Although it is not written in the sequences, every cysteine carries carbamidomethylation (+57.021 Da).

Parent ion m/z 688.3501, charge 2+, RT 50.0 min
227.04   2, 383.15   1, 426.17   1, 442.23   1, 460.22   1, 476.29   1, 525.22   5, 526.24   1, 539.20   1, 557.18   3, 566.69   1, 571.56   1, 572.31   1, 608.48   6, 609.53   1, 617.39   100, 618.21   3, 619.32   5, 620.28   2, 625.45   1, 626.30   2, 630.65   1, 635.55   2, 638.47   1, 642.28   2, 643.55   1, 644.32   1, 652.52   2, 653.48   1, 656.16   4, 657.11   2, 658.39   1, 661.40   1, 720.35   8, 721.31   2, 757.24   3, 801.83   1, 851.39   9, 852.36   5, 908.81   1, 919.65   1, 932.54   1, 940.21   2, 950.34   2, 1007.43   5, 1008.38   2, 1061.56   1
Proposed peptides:
1) AAPEGVMTPVEFK, 0.99
Modified residues: none; Precursor mass error: +0.2 ppm; Explained intensity: 76%; Bond coverage: 6 of 12; Neutral mass: 1374.686 Da
Assigned peaks:
b6	525.22
b6 M+1	526.24
y11++	617.39
y5	619.32
y5 M+1	620.28
b7	656.16
b7 M+1	657.11
y6	720.35
y6 M+1	721.31
b8	757.24
y7	851.39
y7 M+1	852.36
y8	950.34
y9	1007.43
y9 M+1	1008.38

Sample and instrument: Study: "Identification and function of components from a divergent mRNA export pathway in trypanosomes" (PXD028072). Taxon: Trypanosoma cruzi Dm28c. Experimental condition: strain: Dm28c; genotype: wild type. Protease used: trypsin. Mass spectrometer used: LTQ Orbitrap XL ETD. The fragment scans are low resolution (about ±0.5 m/z).